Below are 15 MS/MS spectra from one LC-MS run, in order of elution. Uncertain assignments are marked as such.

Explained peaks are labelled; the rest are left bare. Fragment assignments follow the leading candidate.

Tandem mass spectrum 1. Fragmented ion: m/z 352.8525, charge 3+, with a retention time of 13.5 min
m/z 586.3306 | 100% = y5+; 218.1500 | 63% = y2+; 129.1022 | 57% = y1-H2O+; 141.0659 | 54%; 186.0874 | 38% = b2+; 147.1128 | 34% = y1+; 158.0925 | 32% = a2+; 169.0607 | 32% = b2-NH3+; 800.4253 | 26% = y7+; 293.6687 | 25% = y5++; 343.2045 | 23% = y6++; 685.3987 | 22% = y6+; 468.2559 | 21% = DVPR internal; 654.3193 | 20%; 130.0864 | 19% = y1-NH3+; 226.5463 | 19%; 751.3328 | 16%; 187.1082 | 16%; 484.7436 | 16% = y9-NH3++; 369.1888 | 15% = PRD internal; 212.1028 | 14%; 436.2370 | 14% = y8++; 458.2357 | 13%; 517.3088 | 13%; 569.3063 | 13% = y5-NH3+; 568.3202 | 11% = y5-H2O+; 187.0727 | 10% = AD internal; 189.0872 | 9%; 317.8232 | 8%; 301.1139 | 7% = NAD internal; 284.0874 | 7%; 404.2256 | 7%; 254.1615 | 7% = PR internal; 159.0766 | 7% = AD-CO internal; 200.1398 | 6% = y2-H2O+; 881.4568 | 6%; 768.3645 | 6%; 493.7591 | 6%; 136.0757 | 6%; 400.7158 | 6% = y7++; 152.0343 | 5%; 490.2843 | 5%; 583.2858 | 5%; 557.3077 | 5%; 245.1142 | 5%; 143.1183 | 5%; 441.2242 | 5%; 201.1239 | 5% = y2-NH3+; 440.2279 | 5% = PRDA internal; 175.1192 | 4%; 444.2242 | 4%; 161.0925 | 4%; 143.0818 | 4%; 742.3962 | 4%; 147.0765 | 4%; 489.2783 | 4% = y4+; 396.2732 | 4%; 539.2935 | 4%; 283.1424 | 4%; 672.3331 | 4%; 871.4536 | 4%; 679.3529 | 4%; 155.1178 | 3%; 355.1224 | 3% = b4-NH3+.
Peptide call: ANADVPRDAK [0.99]

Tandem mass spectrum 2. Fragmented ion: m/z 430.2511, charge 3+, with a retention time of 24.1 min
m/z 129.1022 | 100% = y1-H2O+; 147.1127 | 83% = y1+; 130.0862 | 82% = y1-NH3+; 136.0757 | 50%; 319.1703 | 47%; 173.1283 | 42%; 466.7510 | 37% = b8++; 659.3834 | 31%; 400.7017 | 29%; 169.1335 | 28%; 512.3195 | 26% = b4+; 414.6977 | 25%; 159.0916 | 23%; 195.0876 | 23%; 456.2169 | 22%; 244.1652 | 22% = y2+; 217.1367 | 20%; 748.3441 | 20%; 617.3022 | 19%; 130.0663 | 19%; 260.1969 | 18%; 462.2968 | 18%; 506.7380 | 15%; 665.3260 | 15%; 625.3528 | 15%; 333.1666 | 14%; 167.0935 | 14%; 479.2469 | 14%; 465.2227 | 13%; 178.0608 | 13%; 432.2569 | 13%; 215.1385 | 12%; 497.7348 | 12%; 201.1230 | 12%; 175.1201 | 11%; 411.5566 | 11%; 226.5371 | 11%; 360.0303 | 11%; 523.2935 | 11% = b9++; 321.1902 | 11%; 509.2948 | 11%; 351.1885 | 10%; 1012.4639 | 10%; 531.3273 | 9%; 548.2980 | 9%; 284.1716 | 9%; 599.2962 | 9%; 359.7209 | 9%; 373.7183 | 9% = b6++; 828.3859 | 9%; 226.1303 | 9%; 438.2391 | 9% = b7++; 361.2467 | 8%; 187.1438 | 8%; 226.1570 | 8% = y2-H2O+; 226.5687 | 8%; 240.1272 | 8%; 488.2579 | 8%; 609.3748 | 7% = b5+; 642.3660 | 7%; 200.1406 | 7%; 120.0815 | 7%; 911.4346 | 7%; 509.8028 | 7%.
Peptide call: RIIEPHEGLPK [0.99]
Looks chimeric with: GHRQWYTTIK [z=3] - b2+ 195.0876, y2+ 260.1969, b3+ 351.1885, y3+ 361.2467, b4+ 479.2469, y5+ 625.3528, b5+ 665.3260, b6+ 828.3859

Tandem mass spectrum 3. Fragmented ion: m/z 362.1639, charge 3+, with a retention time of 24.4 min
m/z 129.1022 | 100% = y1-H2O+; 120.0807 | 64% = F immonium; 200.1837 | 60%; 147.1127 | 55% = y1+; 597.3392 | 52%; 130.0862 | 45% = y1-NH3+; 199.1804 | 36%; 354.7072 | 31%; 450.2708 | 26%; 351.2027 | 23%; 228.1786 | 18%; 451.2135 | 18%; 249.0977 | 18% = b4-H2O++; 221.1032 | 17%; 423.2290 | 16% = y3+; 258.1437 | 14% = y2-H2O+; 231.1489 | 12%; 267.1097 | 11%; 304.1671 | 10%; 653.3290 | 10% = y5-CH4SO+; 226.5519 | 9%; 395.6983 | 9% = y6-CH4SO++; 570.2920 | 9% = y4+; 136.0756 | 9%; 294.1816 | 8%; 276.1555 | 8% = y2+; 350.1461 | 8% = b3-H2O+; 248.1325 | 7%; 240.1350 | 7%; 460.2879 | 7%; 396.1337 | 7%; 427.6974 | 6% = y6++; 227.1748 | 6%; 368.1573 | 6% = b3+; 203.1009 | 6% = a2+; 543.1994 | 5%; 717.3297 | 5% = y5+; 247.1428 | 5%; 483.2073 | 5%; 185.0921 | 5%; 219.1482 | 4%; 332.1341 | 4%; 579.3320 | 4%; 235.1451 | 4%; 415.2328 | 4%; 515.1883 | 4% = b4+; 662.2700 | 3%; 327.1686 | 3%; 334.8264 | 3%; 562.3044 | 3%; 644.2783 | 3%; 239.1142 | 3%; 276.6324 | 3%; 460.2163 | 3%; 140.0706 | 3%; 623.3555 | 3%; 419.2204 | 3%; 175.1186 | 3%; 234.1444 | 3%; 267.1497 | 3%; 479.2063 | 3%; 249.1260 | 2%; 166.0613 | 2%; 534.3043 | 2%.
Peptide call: TEHM[Oxidation]FFEK [0.99]

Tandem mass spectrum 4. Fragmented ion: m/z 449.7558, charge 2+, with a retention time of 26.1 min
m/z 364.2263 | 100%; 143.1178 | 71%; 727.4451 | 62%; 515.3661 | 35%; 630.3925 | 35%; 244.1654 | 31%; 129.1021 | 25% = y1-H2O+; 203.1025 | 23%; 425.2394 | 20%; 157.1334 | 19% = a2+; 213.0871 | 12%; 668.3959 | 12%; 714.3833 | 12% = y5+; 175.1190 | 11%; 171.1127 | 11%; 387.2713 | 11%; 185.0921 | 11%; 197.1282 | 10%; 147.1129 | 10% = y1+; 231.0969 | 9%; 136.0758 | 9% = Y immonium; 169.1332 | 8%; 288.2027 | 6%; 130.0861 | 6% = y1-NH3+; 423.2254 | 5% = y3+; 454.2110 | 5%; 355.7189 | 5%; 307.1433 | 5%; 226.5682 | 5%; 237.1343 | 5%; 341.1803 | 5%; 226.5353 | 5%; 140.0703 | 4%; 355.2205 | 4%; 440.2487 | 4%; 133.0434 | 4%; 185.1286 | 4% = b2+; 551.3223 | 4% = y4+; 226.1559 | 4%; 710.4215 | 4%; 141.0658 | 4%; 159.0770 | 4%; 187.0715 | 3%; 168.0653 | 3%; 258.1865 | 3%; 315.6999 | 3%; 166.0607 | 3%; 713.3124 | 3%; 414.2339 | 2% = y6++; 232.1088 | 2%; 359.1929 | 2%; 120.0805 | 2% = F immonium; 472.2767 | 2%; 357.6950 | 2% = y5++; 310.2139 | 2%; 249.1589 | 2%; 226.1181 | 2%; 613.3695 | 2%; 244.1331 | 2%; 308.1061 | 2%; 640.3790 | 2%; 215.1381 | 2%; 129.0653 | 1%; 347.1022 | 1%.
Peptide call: ALYKFEK [0.90]

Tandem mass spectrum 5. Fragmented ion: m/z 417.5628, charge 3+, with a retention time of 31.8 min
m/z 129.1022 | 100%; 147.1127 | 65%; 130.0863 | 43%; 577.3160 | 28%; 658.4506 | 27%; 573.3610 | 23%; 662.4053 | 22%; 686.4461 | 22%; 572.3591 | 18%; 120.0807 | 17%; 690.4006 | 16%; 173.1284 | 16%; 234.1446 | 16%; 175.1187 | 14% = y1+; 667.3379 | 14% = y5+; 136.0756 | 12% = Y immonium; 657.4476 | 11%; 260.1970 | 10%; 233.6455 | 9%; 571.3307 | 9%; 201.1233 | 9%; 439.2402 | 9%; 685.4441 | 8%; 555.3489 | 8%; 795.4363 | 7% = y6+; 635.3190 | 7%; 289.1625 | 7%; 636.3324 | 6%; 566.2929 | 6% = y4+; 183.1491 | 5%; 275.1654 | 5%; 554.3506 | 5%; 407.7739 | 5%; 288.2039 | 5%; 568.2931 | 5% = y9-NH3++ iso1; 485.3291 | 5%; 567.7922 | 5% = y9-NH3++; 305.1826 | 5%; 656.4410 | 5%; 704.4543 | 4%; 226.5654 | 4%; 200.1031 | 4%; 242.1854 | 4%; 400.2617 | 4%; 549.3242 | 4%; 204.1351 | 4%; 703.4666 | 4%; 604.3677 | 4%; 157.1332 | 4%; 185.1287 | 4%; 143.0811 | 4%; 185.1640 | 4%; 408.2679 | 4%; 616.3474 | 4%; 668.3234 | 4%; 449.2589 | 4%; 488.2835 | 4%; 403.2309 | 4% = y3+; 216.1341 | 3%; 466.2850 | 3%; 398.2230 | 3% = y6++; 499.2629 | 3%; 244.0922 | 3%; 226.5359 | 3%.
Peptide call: VQDIKTYVER [0.90]

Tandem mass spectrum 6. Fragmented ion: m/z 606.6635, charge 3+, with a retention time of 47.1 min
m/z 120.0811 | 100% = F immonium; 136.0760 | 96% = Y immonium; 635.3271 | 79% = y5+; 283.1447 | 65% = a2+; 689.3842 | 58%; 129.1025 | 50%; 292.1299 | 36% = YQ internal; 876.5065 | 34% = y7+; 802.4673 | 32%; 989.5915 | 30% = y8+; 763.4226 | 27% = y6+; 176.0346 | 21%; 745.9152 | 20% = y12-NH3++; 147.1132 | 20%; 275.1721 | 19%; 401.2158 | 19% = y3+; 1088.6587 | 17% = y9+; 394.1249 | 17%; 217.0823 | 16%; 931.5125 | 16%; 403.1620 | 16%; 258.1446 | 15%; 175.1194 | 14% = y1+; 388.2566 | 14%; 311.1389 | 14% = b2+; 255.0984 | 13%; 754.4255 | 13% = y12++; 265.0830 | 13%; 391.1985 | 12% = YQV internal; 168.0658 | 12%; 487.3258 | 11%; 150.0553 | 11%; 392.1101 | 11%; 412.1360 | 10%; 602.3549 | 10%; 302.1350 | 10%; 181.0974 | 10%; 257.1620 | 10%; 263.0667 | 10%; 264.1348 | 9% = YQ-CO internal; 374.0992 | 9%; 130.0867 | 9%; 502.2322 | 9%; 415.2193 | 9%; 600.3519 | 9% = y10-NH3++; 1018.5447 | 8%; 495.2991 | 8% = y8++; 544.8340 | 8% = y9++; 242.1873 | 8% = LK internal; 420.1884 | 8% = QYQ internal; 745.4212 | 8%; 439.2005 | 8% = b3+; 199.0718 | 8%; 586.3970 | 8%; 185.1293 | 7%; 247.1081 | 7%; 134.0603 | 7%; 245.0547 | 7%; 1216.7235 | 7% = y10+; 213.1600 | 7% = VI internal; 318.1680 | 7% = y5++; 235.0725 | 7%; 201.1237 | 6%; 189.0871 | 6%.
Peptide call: FYQYQVILKPHPER [0.99]

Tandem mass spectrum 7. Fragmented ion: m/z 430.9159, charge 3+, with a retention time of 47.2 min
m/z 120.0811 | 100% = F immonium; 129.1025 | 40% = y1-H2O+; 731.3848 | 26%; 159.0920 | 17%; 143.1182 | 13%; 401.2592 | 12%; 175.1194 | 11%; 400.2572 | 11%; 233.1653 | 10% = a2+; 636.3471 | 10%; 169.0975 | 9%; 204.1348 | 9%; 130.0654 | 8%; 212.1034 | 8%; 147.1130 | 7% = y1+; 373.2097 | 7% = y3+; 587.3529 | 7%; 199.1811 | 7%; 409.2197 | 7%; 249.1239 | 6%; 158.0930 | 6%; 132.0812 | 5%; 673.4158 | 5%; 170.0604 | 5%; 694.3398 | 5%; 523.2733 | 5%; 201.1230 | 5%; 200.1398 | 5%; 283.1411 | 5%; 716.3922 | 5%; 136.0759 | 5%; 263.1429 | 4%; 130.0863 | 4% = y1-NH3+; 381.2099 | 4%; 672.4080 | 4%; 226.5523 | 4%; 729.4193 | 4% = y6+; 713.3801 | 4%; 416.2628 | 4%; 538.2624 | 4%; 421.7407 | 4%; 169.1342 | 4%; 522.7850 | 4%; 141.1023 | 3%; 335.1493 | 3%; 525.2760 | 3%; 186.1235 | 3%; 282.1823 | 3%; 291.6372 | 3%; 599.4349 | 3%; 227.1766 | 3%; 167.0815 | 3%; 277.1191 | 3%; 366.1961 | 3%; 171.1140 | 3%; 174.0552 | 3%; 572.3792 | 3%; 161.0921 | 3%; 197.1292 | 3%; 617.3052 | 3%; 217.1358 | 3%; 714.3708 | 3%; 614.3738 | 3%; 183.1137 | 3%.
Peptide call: FLSTIDKLPEK [0.70]; or none of these [0.30]

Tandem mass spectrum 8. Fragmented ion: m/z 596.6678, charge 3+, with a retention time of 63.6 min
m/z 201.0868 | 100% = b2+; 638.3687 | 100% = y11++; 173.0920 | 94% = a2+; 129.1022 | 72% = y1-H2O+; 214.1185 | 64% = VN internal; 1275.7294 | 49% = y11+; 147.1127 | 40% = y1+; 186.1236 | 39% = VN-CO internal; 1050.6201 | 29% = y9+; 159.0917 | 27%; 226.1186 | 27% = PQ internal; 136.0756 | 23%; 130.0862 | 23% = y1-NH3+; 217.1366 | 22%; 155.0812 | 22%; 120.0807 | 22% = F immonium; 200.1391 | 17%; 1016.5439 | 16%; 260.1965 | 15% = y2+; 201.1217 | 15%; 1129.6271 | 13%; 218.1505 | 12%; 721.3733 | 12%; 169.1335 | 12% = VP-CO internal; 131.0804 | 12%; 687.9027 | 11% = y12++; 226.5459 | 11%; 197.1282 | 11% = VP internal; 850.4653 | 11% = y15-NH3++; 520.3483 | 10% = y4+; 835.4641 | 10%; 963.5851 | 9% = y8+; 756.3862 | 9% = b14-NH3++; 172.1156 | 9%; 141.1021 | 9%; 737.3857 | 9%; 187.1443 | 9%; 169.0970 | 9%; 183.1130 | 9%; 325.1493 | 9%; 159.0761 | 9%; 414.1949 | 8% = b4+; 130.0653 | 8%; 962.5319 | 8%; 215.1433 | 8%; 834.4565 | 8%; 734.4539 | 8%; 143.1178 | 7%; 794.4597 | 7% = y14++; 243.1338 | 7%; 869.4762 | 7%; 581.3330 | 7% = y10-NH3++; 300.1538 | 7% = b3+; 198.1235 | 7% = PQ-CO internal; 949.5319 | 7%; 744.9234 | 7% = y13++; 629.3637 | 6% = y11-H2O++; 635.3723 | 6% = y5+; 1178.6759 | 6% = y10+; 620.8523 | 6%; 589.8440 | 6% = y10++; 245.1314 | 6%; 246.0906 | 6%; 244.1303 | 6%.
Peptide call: AEVNVPQSTKVDLFIK [0.99]

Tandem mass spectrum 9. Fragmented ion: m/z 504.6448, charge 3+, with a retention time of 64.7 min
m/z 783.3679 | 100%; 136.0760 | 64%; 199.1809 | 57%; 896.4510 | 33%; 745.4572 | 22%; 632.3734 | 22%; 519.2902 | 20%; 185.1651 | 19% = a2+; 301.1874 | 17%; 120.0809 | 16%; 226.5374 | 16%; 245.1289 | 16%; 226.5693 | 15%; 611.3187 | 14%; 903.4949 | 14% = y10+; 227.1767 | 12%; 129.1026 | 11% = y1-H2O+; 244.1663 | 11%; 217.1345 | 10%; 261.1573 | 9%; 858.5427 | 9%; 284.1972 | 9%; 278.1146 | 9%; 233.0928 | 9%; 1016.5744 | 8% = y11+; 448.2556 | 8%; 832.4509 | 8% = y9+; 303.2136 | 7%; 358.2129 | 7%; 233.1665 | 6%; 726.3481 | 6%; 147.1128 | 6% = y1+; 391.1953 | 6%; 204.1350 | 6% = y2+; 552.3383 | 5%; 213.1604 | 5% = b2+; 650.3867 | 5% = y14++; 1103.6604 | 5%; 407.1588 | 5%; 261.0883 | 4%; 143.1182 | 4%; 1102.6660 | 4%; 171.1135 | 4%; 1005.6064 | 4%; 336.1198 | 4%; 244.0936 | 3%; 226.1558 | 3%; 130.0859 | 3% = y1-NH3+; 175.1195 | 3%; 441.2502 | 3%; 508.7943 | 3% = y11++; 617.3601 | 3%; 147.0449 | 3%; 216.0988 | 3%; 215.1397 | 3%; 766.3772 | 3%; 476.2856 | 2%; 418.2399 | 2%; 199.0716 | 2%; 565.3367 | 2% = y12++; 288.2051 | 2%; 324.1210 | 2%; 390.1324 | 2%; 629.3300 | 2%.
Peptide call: VLGLILAGGKSDALGK [0.90]
Looks chimeric with: LLGDYFGPK [z=2] - b2+ 227.1767, y2+ 244.1663, b3+ 284.1972, y3+ 301.1874, y4+ 448.2556, y5+ 611.3187, y6+ 726.3481, b7+ 766.3772, y7+ 783.3679, y8+ 896.4510

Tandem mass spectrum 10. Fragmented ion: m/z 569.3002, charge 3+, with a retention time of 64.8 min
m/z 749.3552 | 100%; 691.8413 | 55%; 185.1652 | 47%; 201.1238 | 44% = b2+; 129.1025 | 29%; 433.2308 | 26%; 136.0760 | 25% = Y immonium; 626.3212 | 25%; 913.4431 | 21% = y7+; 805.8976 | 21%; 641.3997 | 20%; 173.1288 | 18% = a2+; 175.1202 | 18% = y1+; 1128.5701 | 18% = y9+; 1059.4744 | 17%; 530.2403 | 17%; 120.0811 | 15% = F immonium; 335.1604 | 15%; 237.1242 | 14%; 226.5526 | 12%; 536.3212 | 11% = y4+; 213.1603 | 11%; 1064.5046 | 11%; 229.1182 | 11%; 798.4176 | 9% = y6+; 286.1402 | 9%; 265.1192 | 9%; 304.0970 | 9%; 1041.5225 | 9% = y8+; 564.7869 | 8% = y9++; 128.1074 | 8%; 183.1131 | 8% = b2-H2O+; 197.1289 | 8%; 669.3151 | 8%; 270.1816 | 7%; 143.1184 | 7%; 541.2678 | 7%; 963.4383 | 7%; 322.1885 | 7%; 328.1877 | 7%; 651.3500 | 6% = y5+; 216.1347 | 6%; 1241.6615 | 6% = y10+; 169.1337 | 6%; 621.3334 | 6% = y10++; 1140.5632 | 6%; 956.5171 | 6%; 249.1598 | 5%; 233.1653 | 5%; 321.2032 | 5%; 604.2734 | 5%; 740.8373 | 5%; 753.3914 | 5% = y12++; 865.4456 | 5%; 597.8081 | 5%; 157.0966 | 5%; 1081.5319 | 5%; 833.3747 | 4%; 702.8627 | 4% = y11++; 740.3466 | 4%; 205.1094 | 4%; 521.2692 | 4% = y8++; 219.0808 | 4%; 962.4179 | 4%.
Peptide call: VTTYLSKDFDYVVR [0.99]
Looks chimeric with: DIGVLFPEDDENKGR [z=3] - b2+ 229.1182, b3+ 286.1402, y7+ 833.3747, y8+ 962.4179, y9+ 1059.4744

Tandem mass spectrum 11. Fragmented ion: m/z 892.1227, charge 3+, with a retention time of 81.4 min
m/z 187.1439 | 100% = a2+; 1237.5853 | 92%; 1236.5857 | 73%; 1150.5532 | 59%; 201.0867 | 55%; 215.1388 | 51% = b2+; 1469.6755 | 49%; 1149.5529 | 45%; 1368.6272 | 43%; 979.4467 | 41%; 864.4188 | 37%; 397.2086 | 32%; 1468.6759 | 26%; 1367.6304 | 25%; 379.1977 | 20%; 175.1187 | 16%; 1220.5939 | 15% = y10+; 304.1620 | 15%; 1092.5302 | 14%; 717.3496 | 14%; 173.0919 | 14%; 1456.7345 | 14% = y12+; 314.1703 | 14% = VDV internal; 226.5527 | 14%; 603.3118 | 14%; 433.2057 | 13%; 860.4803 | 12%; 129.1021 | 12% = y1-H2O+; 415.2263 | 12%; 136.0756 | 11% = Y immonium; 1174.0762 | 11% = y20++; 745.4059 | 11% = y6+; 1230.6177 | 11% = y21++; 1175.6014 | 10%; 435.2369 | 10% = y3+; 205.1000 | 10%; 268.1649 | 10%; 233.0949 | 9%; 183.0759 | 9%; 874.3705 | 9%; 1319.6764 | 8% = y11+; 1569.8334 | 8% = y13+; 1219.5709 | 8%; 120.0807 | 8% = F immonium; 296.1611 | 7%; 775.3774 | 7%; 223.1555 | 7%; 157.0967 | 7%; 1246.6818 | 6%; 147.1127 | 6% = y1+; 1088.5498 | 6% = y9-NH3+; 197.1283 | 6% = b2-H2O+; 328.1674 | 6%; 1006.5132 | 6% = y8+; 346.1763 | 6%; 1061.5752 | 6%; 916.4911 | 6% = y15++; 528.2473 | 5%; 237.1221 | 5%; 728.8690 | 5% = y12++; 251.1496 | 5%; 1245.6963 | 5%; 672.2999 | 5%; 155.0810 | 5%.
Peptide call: TILGDEDVYVIHVDVFNPNVC[Carbamidomethyl]KK [0.99]

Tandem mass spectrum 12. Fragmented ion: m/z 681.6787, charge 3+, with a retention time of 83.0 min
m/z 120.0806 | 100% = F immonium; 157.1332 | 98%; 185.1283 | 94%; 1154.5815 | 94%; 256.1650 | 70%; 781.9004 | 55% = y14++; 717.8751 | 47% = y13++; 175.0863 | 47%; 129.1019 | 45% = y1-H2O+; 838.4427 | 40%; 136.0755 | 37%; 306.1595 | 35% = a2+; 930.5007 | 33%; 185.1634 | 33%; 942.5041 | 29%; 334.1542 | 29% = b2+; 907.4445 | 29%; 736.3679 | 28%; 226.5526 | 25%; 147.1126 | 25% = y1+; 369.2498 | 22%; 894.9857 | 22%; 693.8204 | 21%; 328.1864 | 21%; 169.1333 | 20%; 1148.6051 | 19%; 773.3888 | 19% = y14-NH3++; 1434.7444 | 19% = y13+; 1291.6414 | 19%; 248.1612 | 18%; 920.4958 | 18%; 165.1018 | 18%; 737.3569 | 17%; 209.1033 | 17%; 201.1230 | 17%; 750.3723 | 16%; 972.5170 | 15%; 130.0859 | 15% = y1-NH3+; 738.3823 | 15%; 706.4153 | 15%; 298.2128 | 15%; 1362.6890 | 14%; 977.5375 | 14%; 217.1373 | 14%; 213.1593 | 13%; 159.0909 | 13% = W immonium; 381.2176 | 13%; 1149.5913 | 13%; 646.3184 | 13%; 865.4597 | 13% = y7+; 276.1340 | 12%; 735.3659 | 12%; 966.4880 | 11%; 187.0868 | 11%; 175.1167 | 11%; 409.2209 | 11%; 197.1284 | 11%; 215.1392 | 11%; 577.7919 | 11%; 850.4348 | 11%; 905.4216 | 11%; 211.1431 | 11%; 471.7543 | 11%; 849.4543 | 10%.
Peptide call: FWFQPGAESKEIIEFSK [0.90]
Looks chimeric with: ALALISIAHPDFRDYLTK [z=3] - b2+ 185.1283, y2+ 248.1612, b3+ 256.1650, b4+ 369.2498, y7+ 942.5041, y9+ 1154.5815, y10+ 1291.6414

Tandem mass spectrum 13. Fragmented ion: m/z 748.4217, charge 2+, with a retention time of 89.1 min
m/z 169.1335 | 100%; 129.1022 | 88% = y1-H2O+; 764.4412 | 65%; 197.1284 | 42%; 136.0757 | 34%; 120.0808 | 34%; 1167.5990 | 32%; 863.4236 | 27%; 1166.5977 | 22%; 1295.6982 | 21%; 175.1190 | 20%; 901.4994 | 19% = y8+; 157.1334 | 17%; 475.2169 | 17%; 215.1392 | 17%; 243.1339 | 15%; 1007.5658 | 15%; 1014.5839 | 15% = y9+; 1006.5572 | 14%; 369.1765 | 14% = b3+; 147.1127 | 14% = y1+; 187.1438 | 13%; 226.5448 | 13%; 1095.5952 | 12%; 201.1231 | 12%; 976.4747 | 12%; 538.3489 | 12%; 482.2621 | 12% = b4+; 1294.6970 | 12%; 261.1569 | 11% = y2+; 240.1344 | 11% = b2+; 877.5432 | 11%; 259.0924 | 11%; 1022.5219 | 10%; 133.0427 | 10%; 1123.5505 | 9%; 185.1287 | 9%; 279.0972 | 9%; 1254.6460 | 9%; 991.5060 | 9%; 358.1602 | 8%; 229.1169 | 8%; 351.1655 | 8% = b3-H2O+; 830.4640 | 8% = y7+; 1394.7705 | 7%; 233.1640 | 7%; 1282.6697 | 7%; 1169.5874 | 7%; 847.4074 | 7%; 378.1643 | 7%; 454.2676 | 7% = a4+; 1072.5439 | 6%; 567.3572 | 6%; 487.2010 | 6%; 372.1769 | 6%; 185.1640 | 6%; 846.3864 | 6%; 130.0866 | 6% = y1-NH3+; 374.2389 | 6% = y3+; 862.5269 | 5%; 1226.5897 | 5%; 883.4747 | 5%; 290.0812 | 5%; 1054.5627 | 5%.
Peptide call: [Gln->pyro-Glu]-QKEILAEIDVLNK [0.90]

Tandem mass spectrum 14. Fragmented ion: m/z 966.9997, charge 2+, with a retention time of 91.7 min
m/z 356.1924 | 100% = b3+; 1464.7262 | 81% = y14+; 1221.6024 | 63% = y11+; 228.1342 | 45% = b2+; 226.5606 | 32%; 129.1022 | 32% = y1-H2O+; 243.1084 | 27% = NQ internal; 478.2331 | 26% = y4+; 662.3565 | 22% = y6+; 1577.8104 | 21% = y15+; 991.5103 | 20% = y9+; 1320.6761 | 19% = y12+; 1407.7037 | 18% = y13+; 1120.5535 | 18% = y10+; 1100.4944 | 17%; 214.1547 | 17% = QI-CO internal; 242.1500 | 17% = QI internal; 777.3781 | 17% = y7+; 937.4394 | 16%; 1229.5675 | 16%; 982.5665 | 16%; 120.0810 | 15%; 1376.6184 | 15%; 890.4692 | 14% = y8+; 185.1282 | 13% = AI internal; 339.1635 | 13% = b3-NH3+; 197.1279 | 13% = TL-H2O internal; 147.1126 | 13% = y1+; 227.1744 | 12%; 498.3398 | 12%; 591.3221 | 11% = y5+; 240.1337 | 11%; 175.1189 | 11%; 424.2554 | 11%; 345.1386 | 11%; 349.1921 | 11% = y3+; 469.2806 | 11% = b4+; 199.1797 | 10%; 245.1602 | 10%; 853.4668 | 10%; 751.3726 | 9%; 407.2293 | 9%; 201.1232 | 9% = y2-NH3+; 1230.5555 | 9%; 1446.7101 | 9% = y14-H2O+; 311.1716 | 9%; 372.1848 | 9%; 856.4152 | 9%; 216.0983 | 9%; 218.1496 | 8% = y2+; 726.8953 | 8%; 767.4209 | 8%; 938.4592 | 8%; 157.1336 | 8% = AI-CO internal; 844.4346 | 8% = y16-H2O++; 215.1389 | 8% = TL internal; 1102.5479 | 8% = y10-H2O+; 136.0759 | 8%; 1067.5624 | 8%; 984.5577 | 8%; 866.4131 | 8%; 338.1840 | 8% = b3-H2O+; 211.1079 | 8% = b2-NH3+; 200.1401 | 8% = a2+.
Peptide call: LNQIGSVTETLDAIEMAK [0.99]

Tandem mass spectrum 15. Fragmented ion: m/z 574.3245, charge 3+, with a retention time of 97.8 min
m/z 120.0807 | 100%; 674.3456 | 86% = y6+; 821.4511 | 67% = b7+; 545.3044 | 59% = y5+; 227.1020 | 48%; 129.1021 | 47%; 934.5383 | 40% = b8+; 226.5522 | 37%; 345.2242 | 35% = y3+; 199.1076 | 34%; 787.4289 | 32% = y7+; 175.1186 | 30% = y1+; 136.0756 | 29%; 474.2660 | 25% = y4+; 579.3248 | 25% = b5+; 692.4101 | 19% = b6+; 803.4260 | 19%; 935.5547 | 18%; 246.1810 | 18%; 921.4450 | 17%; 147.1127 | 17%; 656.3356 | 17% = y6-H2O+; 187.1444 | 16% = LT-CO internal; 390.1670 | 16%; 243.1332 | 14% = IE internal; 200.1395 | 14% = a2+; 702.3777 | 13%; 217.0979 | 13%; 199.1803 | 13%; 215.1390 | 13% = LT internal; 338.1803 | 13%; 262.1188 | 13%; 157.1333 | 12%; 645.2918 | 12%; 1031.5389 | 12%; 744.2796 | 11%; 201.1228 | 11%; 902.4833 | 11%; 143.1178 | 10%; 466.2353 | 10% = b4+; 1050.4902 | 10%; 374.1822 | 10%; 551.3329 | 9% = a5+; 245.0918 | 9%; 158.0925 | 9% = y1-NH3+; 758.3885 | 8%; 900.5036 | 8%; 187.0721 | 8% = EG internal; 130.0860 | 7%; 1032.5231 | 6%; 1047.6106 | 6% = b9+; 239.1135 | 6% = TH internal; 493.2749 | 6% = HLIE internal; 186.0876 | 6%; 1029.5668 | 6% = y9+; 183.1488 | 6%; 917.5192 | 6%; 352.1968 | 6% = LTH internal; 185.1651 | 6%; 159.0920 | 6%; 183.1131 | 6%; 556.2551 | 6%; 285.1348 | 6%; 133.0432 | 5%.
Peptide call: NLTHLIELLEAEGIR [0.99]

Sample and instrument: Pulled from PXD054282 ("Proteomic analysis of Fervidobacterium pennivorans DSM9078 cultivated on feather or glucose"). The biological material was derived from Fervidobacterium pennivorans DSM 9078. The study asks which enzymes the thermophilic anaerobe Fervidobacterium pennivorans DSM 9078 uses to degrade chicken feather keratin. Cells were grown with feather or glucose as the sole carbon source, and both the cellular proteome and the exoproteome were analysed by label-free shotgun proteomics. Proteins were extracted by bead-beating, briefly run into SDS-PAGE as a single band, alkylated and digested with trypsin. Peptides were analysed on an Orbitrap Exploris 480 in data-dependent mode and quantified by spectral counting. Protease for the digest: trypsin. Run on Orbitrap Exploris 480.